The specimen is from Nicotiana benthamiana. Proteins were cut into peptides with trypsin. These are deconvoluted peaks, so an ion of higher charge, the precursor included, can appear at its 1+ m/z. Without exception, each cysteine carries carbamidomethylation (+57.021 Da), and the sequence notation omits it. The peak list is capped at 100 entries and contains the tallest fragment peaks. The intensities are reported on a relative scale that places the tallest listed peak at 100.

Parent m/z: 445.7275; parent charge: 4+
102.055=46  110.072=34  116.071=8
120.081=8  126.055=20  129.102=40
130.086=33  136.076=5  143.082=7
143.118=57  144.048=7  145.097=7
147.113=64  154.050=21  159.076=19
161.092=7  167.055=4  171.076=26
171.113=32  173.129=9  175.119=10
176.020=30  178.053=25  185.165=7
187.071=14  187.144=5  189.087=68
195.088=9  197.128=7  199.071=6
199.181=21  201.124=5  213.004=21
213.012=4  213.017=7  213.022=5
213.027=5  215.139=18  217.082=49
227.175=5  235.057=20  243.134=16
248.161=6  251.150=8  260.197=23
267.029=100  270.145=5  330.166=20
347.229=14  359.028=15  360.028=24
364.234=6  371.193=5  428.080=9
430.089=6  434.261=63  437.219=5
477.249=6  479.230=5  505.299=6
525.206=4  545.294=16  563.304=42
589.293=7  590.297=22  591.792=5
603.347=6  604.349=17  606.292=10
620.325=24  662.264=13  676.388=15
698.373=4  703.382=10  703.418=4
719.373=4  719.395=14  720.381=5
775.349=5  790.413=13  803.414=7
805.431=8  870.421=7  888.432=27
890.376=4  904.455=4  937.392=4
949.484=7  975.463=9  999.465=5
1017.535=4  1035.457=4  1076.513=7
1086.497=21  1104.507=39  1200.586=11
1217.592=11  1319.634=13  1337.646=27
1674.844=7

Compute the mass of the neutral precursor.
1778.881 Da, the result of (m/z minus 1.00728) times 4.

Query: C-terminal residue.
Lysine, i.e. K.

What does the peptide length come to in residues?
It contains 17 residues.

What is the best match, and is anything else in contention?
SELLHGGHGSELESSIK
Estimated confidence: very high, 99%
Other contenders: -

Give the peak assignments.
{"102.055": "immonium E", "110.072": "immonium H", "129.102": "y1-H2O+", "130.086": "y1-NH3+", "147.113": "y1+", "173.129": "int(SI-CO)", "189.087": "a2+", "195.088": "int(HG)", "199.071": "b2-H2O+", "199.181": "int(LL-CO)", "201.124": "int(SI)", "215.139": "int(EL-CO)", "217.082": "b2+", "227.175": "int(LL)", "243.134": "int(EL)", "251.150": "int(LH)", "260.197": "y2+", "330.166": "b3+", "347.229": "y3+", "364.234": "int(LLH)", "434.261": "y4+", "479.230": "b10-H2O++", "545.294": "y5-H2O+", "563.304": "y5+", "591.792": "y12-H2O++", "676.388": "y6+", "805.431": "y7+", "870.421": "b9-H2O+", "888.432": "b9+", "949.484": "y9+", "975.463": "b10+", "1076.513": "a11+", "1086.497": "b11-H2O+", "1104.507": "b11+", "1200.586": "y12+", "1217.592": "b12+", "1319.634": "y13-H2O+", "1337.646": "y13+", "1674.844": "y16-H2O+"}

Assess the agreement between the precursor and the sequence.
m/z (calc) = 445.7272; error = +0.6 ppm.

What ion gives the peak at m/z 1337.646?
The peak at m/z 1337.646 is the ion y13+, which here means the last 13 residues (HGGHGSELESSIK), charge 1+.

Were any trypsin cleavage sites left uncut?
No missed cleavages.